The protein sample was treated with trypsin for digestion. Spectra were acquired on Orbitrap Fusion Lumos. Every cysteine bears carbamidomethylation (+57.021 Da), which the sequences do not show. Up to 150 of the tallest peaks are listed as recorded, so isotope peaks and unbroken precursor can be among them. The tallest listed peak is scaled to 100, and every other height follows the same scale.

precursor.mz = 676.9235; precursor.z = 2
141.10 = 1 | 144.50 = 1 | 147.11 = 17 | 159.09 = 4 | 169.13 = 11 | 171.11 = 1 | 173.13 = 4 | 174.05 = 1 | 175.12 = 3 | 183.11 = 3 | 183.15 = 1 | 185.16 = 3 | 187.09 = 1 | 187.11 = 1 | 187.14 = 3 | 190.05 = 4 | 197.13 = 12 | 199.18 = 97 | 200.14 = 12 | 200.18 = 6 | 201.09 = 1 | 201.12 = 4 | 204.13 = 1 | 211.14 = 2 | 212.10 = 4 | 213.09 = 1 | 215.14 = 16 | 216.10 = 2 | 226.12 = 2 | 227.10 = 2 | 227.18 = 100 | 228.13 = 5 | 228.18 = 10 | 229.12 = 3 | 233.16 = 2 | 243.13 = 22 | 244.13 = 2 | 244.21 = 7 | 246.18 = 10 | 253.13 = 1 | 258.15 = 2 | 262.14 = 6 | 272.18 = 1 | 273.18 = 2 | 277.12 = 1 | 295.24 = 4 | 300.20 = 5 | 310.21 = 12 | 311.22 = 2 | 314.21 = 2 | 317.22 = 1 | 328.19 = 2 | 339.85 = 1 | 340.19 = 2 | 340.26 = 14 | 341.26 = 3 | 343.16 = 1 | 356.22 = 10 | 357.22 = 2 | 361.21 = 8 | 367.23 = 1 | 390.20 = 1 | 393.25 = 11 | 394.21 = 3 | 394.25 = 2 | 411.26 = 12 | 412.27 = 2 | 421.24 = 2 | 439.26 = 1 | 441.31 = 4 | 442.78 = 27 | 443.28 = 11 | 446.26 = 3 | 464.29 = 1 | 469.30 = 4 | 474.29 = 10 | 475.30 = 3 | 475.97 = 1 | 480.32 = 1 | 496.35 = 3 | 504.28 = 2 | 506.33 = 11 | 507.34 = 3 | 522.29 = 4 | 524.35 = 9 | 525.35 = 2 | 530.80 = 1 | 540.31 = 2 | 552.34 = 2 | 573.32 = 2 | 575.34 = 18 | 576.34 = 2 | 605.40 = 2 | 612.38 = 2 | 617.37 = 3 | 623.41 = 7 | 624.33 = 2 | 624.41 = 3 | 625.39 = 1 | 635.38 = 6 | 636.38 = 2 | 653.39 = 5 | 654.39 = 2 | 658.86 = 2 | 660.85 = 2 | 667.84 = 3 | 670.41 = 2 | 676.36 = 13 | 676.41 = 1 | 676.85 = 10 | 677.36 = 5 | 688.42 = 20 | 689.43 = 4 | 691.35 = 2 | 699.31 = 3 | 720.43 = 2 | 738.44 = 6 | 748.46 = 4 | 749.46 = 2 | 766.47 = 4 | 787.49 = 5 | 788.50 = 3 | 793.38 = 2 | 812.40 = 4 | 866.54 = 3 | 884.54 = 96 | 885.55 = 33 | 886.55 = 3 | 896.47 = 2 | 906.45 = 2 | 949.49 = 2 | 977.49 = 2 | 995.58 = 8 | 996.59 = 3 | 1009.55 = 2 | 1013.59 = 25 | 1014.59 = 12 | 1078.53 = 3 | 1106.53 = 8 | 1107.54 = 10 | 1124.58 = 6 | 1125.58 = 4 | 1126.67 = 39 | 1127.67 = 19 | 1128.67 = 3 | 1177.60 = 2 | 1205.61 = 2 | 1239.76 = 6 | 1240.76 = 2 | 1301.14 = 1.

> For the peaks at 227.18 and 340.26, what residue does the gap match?
Difference 113.08, in line with leucine or isoleucine (L/I) (residue mass 113.08).

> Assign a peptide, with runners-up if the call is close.
ILLEPVLTIVDK (very high)

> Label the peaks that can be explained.
147.11 y1; 262.14 y2; 361.21 y3; 474.29 y4; 575.34 y5; 688.42 y6; 787.49 y7; 884.54 y8; 442.78 y8^2; 1013.59 y9; 1126.67 y10; 1239.76 y11; 227.18 b2; 340.26 b3; 469.30 b4; 244.13 y2-18; 670.41 y6-18; 866.54 y8-18; 995.58 y9-18; 199.18 a2; 441.31 a4; 169.13 internal PV-28; 187.14 internal LT-28; 197.13 internal PV; 215.14 internal LT; 227.10 internal EP; 243.13 internal LE; 310.21 internal PVL; 314.21 internal VLT; 328.19 internal IVD; 340.19 internal LEP; 356.22 internal LLE; 411.26 internal PVLT; 439.26 internal LEPV; 524.35 internal PVLTI; 623.41 internal PVLTIV; 200.18 a2 iso1; 228.18 b2 iso1; 311.22 internal PVL iso1; 341.26 b3 iso1; 412.27 internal PVLT iso1; 443.28 y8^2 iso1; 475.30 y4 iso1; 525.35 internal PVLTI iso1; 576.34 y5 iso1; 624.41 internal PVLTIV iso1; 689.43 y6 iso1; 788.50 y7 iso1; 885.55 y8 iso1; 886.55 y8 iso2; 996.59 y9-18 iso1; 1014.59 y9 iso1; 1127.67 y10 iso1; 1128.67 y10 iso2; 1240.76 y11 iso1